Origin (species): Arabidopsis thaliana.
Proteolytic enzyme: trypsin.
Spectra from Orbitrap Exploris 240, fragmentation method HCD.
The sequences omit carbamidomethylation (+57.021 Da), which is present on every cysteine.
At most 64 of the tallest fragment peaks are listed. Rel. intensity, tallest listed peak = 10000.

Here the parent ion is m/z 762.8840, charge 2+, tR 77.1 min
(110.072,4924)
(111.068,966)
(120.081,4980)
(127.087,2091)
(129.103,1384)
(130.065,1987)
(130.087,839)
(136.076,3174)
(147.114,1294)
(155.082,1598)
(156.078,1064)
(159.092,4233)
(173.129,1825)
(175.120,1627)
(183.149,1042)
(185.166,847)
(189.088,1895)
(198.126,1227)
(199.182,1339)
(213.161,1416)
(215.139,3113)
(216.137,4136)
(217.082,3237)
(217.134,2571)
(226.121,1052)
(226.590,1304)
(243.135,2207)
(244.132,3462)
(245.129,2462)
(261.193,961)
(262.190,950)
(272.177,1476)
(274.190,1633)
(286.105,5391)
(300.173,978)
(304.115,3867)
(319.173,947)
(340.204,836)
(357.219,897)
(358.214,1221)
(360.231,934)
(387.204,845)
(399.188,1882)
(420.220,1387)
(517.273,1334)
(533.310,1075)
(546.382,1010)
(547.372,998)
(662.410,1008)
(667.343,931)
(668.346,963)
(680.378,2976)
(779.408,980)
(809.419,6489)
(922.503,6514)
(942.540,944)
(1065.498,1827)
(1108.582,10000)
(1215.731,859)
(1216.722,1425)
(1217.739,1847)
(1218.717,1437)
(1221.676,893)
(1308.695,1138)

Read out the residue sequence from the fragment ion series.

The precursor m/z of 762.8840 at charge 2+ translates to a neutral mass of 1523.753 Da.

For the y series, read from the C-terminus and start from water plus a proton (19.018):
y1 175.120: +156.102 = R
y3 319.173: +144.053 = tentatively G + S, order unknown
y4 420.220: +101.047 = T
y5 533.310: +113.090 = L/I
y6 680.378: +147.068 = F
y7 809.419: +129.041 = E
y8 922.503: +113.084 = L/I
y9 1108.582: +186.079 = W
y10 1221.676: +113.094 = L/I
y11 1308.695: +87.019 = S
Gap between the last y ion and the whole peptide (MH+): 216.07 = tentatively D + T, or E + S, order unknown

b series, N-terminal end first, starting from the mass of a proton (1.007):
b2 217.082: +216.075 = tentatively D + T, or E + S, order unknown
b3 304.115: +87.033 = S

What the steps support is {216.075}SLWLEFLT{144.053}R; they leave the rest open. Mass does not tell L from I, so L stands for either.

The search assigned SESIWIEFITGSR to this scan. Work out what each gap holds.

Gap 216.075 -> SE (216.075)
Gap 144.053 -> GS (144.053)
The peptide's calculated mass is 1523.762 Da.

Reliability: fairly confident, 90%
Assignments:
120.081  F immonium
159.092  W immonium
175.120  y1
189.088  a2
215.139  internal IT
217.082  b2
243.135  internal IE
245.129  y2-NH3
272.177  internal IW-CO
286.105  b3-H2O
300.173  internal IW
304.115  b3
319.173  y3
387.204  internal SIW
399.188  b4-H2O
420.220  y4
533.310  y5
680.378  y6
809.419  y7
922.503  y8
1108.582  y9
1221.676  y10
1308.695  y11